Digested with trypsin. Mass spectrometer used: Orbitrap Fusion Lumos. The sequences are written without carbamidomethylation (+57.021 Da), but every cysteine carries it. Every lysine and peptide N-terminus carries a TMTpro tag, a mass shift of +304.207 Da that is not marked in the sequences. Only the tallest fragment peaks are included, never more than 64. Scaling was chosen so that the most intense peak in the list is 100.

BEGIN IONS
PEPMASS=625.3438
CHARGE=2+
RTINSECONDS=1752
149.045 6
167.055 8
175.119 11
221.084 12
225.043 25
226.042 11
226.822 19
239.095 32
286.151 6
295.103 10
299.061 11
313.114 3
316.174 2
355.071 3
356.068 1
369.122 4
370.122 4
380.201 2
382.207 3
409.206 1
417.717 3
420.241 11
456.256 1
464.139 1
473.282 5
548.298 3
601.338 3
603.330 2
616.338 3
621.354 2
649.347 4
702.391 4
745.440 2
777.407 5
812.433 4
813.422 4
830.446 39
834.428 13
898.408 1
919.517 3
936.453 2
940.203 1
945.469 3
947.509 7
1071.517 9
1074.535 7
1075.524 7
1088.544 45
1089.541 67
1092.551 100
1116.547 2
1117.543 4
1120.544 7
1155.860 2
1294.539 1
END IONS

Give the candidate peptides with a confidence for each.
DQTQGLQR
Confidence: firm
Also possible: none

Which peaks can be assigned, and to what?
175.119 y1 | 286.151 y2-NH3 | 420.241 b1 | 456.256 y4-NH3 | 473.282 y4 | 548.298 b2 | 601.338 y5 | 616.338 precursor-H2O²⁺ | 621.354 a3 | 649.347 b3 | 702.391 y6 | 777.407 b4 | 812.433 y7-H2O | 813.422 y7-NH3 | 830.446 y7 | 834.428 b5 | 919.517 a6 | 947.509 b6

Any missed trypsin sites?
Count: 0.

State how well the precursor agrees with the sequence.
Taking 625.3446 as the calculated m/z, the error equals -1.3 ppm.

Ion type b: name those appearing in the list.
b1, b2, b3, b4, b5 and b6.